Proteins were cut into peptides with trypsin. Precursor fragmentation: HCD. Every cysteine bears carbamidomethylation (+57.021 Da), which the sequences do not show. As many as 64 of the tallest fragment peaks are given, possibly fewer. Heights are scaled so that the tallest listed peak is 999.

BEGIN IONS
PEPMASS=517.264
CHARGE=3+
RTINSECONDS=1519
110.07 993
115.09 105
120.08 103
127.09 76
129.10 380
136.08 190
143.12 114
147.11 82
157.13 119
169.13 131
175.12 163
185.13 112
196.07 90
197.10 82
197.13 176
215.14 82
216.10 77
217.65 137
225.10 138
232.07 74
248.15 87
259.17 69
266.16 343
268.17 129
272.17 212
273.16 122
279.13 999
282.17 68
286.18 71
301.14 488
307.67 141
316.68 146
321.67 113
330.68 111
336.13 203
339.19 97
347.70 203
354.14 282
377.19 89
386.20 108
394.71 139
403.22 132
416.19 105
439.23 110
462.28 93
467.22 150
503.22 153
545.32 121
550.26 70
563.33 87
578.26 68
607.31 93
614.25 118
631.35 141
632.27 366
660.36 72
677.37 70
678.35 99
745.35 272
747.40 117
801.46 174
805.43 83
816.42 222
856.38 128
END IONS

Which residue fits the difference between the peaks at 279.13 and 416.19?
Taking the difference yields 137.06, in agreement with histidine (H), residue mass 137.06.

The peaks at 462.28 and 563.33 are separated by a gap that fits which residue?
The gap equals 101.05 and corresponds to threonine (T), which has a residue mass of 101.05.

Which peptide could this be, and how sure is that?
  HKPVTNQIESHPY | confident

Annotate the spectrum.
110.07 H immonium | 136.08 Y immonium | 169.13 internal PV-CO | 197.10 internal SH-CO | 197.13 internal PV | 216.10 internal TN | 225.10 internal SH | 248.15 b2-H2O | 266.16 b2 | 273.16 b5-H2O++ | 279.13 y2 | 282.17 b5++ | 330.68 b6-NH3++ | 336.13 internal ESH-H2O | 339.19 b6++ | 354.14 internal ESH | 394.71 b7-NH3++ | 403.22 b7++ | 416.19 y3 | 462.28 b4 | 467.22 internal IESH | 503.22 y4 | 545.32 b5-H2O | 563.33 b5 | 614.25 y5-H2O | 632.27 y5 | 677.37 b6 | 745.35 y6 | 805.43 b7 | 856.38 y7-NH3

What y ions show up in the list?
y2, y3, y4, y5 and y6.

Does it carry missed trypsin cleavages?
Missed cleavages: none.

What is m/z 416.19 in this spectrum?
m/z 416.19 is y3: the last 3 residues (HPY), charge 1+.